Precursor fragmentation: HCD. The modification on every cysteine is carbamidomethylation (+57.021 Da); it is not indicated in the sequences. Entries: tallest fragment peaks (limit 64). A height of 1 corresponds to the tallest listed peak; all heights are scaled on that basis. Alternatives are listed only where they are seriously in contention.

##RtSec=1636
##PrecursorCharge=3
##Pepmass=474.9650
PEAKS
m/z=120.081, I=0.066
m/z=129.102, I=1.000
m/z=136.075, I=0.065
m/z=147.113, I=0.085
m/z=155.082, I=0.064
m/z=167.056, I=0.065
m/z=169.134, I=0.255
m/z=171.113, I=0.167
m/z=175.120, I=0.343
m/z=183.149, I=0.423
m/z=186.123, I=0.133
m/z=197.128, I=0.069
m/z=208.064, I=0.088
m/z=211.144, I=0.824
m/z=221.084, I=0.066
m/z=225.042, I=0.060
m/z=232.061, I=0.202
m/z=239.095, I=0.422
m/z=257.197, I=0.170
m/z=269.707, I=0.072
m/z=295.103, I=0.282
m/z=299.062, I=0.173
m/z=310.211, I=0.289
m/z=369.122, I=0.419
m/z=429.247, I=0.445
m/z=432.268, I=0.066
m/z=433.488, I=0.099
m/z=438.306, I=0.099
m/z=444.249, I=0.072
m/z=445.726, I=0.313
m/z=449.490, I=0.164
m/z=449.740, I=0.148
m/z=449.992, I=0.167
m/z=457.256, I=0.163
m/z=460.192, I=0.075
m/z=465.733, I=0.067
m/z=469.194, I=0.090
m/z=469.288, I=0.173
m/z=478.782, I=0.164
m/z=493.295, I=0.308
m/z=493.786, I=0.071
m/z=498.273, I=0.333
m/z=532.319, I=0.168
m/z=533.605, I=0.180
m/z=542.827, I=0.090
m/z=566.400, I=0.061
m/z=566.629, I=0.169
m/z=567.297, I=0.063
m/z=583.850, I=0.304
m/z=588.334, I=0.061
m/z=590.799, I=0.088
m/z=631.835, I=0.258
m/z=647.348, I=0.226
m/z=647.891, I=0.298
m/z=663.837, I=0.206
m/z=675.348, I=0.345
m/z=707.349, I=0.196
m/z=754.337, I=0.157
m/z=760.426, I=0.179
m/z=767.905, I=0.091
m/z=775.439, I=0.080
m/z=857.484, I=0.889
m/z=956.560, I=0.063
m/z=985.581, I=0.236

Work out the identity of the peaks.
y1 +R = 175.12; y4 +TQK = 532.32; y5 +D = 647.35; y6 +L = 760.43; y7 +P = 857.48; y7++ = 429.25; y8 +V = 956.56; y8++ = 478.78; y10++ +PI = 583.85; y11++ +K = 647.89; y11+++ = 432.27; b2 +KK = 257.20; b2++ = 129.10; b5 +PIV = 566.40; precursor-NH3+++ = 469.29; internal-PIV = 310.21; internal-KPIV = 438.31

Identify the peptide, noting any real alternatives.
KKPIVPLDTQKR (near certain, 99%)